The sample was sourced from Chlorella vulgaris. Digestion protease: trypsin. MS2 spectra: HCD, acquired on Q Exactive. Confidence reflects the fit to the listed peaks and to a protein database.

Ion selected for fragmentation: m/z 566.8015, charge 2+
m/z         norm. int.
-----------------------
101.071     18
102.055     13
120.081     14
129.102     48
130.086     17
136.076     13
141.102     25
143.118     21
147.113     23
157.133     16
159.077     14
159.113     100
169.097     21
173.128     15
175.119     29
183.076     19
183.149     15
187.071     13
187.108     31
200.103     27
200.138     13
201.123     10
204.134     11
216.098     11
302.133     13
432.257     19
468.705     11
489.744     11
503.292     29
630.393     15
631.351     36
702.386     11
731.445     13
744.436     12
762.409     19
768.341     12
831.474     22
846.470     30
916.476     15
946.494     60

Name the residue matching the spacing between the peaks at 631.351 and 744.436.
That is a gap of 113.085, so it matches leucine or isoleucine (L/I) (residue mass 113.084).

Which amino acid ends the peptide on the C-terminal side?
R (arginine).

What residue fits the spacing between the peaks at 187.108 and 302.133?
Delta = 115.025; match: aspartate (D) (residue mass 115.027).

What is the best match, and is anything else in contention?
  SVDSLQAGTVR	99%

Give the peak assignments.
175.119 (y1) | 432.257 (y4) | 503.292 (y5) | 631.351 (y6) | 744.436 (y7) | 831.474 (y8) | 946.494 (y9) | 187.108 (b2) | 302.133 (b3) | 169.097 (b2-H2O) | 159.113 (a2) | 159.077 (int(GT)) | 173.128 (int(SL-CO)) | 200.103 (int(QA)) | 201.123 (int(SL)) | 101.071 (imm(Q))

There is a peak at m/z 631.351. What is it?
That peak, m/z 631.351, is y6: the last 6 residues (QAGTVR), charge 1+.